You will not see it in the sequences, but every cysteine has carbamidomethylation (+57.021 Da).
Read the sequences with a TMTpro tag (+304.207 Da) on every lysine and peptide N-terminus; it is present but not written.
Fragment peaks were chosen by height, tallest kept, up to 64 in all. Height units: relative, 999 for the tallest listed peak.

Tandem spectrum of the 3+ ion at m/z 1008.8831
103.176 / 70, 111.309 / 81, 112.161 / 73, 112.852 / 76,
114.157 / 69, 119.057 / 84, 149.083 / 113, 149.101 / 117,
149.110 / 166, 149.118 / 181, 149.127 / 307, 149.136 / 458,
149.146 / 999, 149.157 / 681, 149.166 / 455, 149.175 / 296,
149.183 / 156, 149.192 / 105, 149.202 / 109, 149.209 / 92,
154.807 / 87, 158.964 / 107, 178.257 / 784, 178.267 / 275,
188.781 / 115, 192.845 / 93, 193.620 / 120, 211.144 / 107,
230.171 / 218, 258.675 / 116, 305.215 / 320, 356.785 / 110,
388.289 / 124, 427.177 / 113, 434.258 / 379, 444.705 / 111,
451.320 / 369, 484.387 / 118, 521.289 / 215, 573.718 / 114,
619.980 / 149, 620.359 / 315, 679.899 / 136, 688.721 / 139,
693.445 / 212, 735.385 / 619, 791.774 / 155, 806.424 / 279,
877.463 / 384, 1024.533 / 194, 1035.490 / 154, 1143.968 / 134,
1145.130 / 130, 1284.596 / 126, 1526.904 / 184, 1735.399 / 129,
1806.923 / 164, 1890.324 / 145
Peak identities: 451.320 is y1, 693.445 is y3, 1526.904 is y8, 434.258 is b1, 521.289 is b2, 620.359 is b3, 735.385 is b4, 806.424 is b5, 877.463 is b6, 1024.533 is b7, 305.215 is intact tag
Candidates, best first: {"ESVN(deam)AAFEMTLTEGNKLEK": "99%"}
Modified residues: deamidation on N4; Formula: C114[13C]21H221N25[15N]6O43S; Theoretical neutral mass: 3023.6307 Da; Precursor error: -1.1 ppm; Explained intensity: 28%; Bond coverage: 10 of 18; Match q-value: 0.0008; Source protein: Enoyl-CoA hydratase, mitochondrial (Echs1, Q8BH95); Protein positions: 242-260; Organism: Mus musculus; Stretches of unproven order: E8-L11, T12-K16, L17-E18

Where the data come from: Origin (species): Mus musculus. The sample: material: heart. The protease used was trypsin. For these measurements the instrument was Orbitrap Fusion Lumos and fragmentation was done by HCD.